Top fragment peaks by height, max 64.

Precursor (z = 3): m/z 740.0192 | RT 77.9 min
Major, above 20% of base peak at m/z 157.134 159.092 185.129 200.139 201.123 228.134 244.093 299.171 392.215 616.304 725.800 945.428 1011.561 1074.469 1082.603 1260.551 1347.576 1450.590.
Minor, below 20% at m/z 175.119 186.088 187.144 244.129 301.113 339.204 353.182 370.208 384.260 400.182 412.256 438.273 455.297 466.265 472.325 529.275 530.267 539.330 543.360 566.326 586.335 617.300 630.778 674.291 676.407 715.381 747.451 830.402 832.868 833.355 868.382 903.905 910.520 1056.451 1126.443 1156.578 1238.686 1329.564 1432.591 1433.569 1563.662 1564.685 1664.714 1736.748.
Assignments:
- 157.134: a2
- 159.092: imm(W)
- 185.129: b2
- 186.088: AN internal
- 200.139: y2-H2O
- 201.123: y2-NH3
- 228.134: NL internal
- 244.129: AAT internal
- 299.171: b3
- 370.208: ANLA internal
- 384.260: a4
- 392.215: y4
- 412.256: b4
- 466.265: b5-NH3
- 529.275: y5
- 616.304: y6
- 630.778: y11++
- 674.291: y12++
- 715.381: y7
- 725.800: y13++
- 830.402: y8
- 832.868: y15++
- 868.382: y16++
- 903.905: y17++
- 945.428: y9
- 1056.451: y10-H2O
- 1074.469: y10
- 1260.551: y11
- 1329.564: y12-H2O
- 1347.576: y12
- 1432.591: y13-H2O
- 1433.569: y13-NH3
- 1450.590: y13
- 1563.662: y14
- 1664.714: y15
Assignment: LANLAATICSWEDDVSHSSAK
Reliability: 99%
Mods: none; Molecular formula: C94H148N26O34S; Intensity explained: 72%; Cleavages seen: 16 of 20; Source protein: Anillin (Anln, Q8K298); Position in protein: 200-220; Order taken from the database: L1-A2, S18-K21

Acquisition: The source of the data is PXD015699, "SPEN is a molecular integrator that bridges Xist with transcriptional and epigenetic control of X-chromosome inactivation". This sample is of Mus musculus origin. Experimental condition: material: nuclear extract; extract: GFP-trap immunoprecipitate. Proteins were subjected to digestion with trypsin. MS/MS on Q Exactive HF-X, fragmentation by HCD.